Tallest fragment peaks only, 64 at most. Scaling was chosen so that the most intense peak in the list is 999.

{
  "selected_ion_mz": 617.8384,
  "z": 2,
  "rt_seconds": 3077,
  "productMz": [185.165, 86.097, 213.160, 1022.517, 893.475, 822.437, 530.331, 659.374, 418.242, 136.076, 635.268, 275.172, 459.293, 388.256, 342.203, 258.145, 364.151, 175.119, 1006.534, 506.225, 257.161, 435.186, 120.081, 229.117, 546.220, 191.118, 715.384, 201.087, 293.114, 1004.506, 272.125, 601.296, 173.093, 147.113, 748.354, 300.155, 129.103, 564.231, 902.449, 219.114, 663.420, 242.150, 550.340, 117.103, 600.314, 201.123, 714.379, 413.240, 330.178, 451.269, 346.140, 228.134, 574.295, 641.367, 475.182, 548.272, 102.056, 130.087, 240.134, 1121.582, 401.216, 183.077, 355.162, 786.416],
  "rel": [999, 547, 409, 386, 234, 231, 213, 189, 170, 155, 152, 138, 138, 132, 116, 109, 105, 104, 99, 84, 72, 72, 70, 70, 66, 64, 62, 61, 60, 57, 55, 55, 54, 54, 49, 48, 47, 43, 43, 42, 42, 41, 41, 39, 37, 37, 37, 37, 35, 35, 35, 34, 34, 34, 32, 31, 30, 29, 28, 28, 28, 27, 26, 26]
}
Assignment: LVEAYEAAIQK, probability 99%
Formula: C56H91N13O18 | Calculated monoisotopic mass: 1233.6605 Da | Precursor mass error: +1.4 ppm | Share of listed intensity explained: 76% | Bond coverage: 10 of 10 | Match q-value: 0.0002 | Measured neutral mass: 1233.662 Da
Peaks accounted for: 147.113 [y1+]; 275.172 [y2+]; 388.256 [y3+]; 459.293 [y4+]; 530.331 [y5+]; 659.374 [y6+]; 822.437 [y7+]; 893.475 [y8+]; 1022.517 [y9+]; 1121.582 [y10+]; 213.160 [b2+]; 342.203 [b3+]; 413.240 [b4+]; 129.103 [y1-H2O+]; 130.087 [y1-NH3+]; 257.161 [y2-H2O+]; 258.145 [y2-NH3+]; 641.367 [y6-H2O+]; 1004.506 [y9-H2O+]; 185.165 [a2+]; 173.093 [int(EA-CO)]; 183.077 [int(EA-H2O)]; 201.087 [int(EA)]; 201.123 [int(VE-CO)]; 229.117 [int(VE)]; 242.150 [int(IQ)]; 272.125 [int(EAA)]; 293.114 [int(YE)]; 300.155 [int(VEA)]; 346.140 [int(EAY-H2O)]; 364.151 [int(EAY)]; 435.186 [int(AYEA)]; 86.097 [imm(L/I)]; 102.056 [imm(E)]; 136.076 [imm(Y)]

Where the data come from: The sample comes from Segatella baroniae B14. Sample details: strain: B14; material: cells; medium: M2-B. Protease used: trypsin. Tandem mass spectra were obtained on Q Exactive HF by means of HCD fragmentation.